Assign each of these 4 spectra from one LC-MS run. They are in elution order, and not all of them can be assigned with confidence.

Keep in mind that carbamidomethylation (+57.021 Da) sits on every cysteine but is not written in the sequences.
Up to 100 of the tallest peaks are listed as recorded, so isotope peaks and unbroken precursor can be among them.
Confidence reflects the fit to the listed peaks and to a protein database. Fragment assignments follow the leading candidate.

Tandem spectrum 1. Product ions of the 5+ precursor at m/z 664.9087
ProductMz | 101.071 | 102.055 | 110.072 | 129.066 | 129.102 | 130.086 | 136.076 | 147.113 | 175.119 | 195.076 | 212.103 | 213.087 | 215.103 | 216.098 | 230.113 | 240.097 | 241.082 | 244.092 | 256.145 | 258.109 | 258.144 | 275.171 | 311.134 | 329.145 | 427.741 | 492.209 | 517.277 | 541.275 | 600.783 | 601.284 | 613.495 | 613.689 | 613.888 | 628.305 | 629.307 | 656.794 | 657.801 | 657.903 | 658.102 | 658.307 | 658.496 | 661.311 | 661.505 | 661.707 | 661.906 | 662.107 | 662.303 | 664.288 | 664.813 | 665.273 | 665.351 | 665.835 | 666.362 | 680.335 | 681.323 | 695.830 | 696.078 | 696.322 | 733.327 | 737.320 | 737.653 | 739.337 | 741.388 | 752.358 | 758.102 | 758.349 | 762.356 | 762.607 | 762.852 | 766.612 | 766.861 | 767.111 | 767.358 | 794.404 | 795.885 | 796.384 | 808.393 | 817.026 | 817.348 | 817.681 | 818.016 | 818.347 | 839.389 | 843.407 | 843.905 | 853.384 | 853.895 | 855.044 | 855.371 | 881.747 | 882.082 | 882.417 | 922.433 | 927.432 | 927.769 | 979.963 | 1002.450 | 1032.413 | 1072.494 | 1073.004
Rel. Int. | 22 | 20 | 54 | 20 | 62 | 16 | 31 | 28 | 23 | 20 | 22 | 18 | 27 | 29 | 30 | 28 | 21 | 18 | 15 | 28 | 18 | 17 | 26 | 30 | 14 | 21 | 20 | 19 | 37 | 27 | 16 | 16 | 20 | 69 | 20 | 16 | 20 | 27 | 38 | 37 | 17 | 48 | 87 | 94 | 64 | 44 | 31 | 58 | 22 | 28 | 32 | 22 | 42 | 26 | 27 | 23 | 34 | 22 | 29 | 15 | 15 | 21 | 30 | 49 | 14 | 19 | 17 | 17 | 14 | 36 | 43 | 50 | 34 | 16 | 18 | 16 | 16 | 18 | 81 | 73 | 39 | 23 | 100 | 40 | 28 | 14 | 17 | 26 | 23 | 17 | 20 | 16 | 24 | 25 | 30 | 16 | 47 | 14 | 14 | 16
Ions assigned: 147.113 (y1); 275.171 (y2); 541.275 (y4); 628.305 (y5); 741.388 (y6); 427.741 (y7^2+); 843.407 (y14^2+); 696.322 (y18^3+); 1072.494 (y19^2+); 881.747 (y24^3+); 258.109 (b2); 129.102 (y1-H2O); 130.086 (y1-NH3); 258.144 (y2-NH3); 240.097 (b2-H2O); 241.082 (b2-NH3); 1032.413 (b9-NH3); 101.071 (a1); 230.113 (a2); 661.311 (precursor-H2O^5+); 661.505 (precursor-NH3^5+); 102.055 (immonium E); 110.072 (immonium H); 629.307 (y5 iso1); 661.707 (precursor-NH3^5+ iso1); 661.906 (precursor-NH3^5+ iso2); 662.107 (precursor-NH3^5+ iso3); 843.905 (y14^2+ iso1); 882.082 (y24^3+ iso1); 882.417 (y24^3+ iso2); 1073.004 (y19^2+ iso1)
Rank 1: QEPWHGENAKGESGQSTN(deam)REQDLLSHEQK
Conf.: uncertain, 55%
Alternatives: QEPWHGENAKGESGQSTNREQ(deam)DLLSHEQK [outside chance, 35%]

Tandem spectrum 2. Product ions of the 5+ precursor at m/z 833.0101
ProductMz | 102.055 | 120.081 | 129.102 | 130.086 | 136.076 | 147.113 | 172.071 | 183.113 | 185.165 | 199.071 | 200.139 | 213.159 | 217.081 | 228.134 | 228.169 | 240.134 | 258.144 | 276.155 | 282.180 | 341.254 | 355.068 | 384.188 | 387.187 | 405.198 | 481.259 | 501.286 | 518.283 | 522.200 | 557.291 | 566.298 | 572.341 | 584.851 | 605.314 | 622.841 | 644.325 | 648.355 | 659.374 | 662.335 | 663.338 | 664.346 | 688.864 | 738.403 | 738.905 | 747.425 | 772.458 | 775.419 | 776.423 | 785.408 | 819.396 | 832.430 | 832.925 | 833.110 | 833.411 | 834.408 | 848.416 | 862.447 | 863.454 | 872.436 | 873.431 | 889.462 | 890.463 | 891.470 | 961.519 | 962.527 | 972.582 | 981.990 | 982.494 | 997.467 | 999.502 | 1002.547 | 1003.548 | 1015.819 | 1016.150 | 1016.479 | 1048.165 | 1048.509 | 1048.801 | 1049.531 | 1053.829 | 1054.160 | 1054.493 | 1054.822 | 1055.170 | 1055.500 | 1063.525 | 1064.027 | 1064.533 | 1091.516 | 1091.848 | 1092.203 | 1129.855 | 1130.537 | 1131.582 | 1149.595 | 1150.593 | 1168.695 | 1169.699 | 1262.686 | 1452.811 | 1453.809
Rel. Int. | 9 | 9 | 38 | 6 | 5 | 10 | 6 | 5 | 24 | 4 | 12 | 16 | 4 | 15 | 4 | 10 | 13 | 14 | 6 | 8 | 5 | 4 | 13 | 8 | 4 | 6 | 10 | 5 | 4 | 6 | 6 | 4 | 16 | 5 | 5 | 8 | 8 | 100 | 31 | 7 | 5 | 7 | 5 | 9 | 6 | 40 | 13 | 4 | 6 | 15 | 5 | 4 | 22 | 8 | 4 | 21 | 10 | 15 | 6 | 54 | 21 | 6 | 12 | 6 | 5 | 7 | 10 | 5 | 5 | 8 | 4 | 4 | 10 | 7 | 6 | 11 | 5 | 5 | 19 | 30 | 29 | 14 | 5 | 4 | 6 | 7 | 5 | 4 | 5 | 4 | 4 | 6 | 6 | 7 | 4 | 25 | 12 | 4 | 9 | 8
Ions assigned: 147.113 (y1); 276.155 (y2); 405.198 (y3); 518.283 (y4); 605.314 (y5); 662.335 (y6); 775.419 (y7); 889.462 (y8); 1002.547 (y9); 228.169 (b2); 341.254 (b3); 501.286 (b4); 648.355 (b5); 747.425 (b6); 862.447 (b7); 961.519 (b8); 481.259 (b8^2+); 1149.595 (b10); 1262.686 (b11); 688.864 (b12^2+); 738.403 (b13^2+); 981.990 (b17^2+); 1063.525 (b18^2+); 1015.819 (b28^3+); 1053.829 (b29^3+); 1091.516 (b30^3+); 129.102 (y1-H2O); 130.086 (y1-NH3); 258.144 (y2-H2O); 387.187 (y3-H2O); 644.325 (y6-H2O); 872.436 (y8-NH3); 1131.582 (b10-H2O); 566.298 (b10-H2O^2+); 622.841 (b11-H2O^2+); 172.071 (int GN); 185.165 (int VI-CO); 199.071 (int SE-H2O); 200.139 (int LN-CO); 213.159 (int VI); 217.081 (int SE); 228.134 (int LN); 522.200 (int CFVD); 102.055 (immonium E); 120.081 (immonium F); 136.076 (immonium Y); 663.338 (y6 iso1); 664.346 (y6 iso2); 738.905 (b13^2+ iso1); 776.423 (y7 iso1); 863.454 (b7 iso1); 890.463 (y8 iso1); 891.470 (y8 iso2); 962.527 (b8 iso1); 982.494 (b17^2+ iso1); 1003.548 (y9 iso1); 1016.150 (b28^3+ iso1); 1016.479 (b28^3+ iso2); 1054.160 (b29^3+ iso1); 1054.493 (b29^3+ iso2); 1054.822 (b29^3+ iso3); 1064.027 (b18^2+ iso1); 1064.533 (b18^2+ iso2); 1091.848 (b30^3+ iso1); 1150.593 (b10 iso1)
Rank 1: KVICFVDVSTLNVEDKDYKDAASSSSEGNLNLGSLEEK
Conf.: secure, 99%

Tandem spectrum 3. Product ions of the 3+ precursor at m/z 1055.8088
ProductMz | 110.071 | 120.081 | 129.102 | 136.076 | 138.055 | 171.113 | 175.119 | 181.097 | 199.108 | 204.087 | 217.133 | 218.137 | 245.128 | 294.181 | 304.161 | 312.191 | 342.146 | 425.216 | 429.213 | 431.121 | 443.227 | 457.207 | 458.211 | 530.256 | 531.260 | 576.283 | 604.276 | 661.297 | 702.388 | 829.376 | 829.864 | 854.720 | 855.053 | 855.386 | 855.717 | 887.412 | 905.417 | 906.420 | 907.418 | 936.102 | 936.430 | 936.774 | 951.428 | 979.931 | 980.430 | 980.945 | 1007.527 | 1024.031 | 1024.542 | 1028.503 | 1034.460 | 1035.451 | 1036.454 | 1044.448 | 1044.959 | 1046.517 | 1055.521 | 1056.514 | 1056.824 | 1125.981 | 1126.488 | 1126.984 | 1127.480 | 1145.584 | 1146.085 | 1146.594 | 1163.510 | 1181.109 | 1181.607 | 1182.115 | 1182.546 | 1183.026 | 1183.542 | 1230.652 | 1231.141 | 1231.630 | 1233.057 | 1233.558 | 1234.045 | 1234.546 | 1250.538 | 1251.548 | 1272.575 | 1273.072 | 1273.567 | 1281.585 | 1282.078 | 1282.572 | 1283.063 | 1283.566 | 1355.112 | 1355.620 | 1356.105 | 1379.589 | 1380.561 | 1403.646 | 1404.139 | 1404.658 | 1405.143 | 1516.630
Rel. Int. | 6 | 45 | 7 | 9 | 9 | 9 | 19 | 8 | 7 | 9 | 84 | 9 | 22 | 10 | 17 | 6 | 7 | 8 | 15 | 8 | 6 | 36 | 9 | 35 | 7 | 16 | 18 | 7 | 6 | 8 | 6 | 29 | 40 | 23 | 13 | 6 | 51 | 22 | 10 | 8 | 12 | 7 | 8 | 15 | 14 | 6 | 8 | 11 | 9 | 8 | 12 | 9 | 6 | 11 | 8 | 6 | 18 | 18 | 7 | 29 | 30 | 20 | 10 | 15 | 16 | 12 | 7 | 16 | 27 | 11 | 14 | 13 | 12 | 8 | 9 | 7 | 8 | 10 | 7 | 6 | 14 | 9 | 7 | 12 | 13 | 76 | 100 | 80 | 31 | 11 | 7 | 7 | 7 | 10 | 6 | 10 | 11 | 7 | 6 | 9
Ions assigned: 175.119 (y1); 304.161 (y2); 530.256 (y4); 661.297 (y5); 905.417 (y7); 1034.460 (y8); 1163.510 (y9); 1250.538 (y10); 1379.589 (y11); 1516.630 (y12); 951.428 (y15^2+); 979.931 (y16^2+); 1044.448 (y17^2+); 1125.981 (y18^2+); 1233.057 (y20^2+); 1281.585 (y21^2+); 1355.112 (y22^2+); 1403.646 (y23^2+); 457.207 (b4); 604.276 (b5); 887.412 (y7-H2O); 1272.575 (y21-H2O^2+); 342.146 (b3-H2O); 429.213 (a4); 576.283 (a5); 171.113 (int PT-CO); 181.097 (int PT-H2O); 199.108 (int PT); 217.133 (int FP-CO); 245.128 (int FP); 294.181 (int PTI-H2O); 312.191 (int PTI); 443.227 (int PFPT); 110.071 (immonium H); 120.081 (immonium F); 136.076 (immonium Y); 218.137 (int FP-CO iso1); 458.211 (b4 iso1); 531.260 (y4 iso1); 906.420 (y7 iso1); 907.418 (y7 iso2); 980.430 (y16^2+ iso1); 1126.488 (y18^2+ iso1); 1126.984 (y18^2+ iso2); 1127.480 (y18^2+ iso3); 1233.558 (y20^2+ iso1); 1251.548 (y10 iso1); 1273.072 (y21-H2O^2+ iso1); 1273.567 (y21-H2O^2+ iso2); 1282.078 (y21^2+ iso1); 1282.572 (y21^2+ iso2); 1283.063 (y21^2+ iso3); 1355.620 (y22^2+ iso1); 1404.139 (y23^2+ iso1)
Rank 1: (pyro)-QTFPFPTIYEGEKQHESEEPFMPEER
Conf.: secure, 99%

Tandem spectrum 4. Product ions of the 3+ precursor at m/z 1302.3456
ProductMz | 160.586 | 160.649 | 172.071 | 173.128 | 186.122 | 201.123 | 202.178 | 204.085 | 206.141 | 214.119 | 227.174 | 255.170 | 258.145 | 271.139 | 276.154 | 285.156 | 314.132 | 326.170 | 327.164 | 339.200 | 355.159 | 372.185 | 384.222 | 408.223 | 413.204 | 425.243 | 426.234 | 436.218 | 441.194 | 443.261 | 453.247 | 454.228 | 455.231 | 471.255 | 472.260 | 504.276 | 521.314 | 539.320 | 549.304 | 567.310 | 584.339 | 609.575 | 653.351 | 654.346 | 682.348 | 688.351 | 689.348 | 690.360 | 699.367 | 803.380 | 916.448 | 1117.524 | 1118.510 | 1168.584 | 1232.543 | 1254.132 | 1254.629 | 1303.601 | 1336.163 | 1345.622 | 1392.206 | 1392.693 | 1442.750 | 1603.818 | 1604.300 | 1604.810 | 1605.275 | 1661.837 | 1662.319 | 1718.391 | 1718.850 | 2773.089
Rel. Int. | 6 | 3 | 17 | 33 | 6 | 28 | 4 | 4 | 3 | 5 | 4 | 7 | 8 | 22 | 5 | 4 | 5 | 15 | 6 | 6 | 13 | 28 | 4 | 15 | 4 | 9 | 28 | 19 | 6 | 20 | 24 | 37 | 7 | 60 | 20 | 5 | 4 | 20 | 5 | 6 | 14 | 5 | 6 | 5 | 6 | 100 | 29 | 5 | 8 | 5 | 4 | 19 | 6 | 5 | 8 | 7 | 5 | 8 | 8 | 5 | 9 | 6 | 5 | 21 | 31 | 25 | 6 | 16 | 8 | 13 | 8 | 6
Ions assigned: 276.154 (y2); 504.276 (y4); 688.351 (y6); 803.380 (y7); 916.448 (y8); 1117.524 (y10); 1232.543 (y11); 1345.622 (y12); 1168.584 (y21^2+); 1603.818 (y29^2+); 201.123 (b2); 258.145 (b3); 372.185 (b4); 471.255 (b5); 584.339 (b6); 699.367 (b7); 355.159 (b4-NH3); 453.247 (b5-H2O); 454.228 (b5-NH3); 567.310 (b6-NH3); 682.348 (b7-NH3); 173.128 (a2); 443.261 (a5); 172.071 (int GN); 186.122 (int NV-CO); 214.119 (int NV); 227.174 (int LL); 271.139 (int GNV); 285.156 (int LGN); 314.132 (int PSE); 326.170 (int IDP); 384.222 (int LGNV); 413.204 (int LDPS); 441.194 (int DPLD); 455.231 (b5-NH3 iso1); 472.260 (b5 iso1)
Rank 1: SLGNVIDPLDVIYGISLQGLHNQLLN(deam)SNLDPSEVEK
Conf.: uncertain, 55%
Alternatives: SLGNVIDPLDVIYGISLQGLHNQLLNSN(deam)LDPSEVEK [outside chance, 30%]

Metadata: Species sampled: Homo sapiens. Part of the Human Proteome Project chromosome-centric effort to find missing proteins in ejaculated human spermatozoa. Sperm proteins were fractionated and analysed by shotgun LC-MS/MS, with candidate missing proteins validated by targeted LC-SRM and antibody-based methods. The sample: material: ejaculated spermatozoa. Digest: trypsin. Dissociation method: HCD.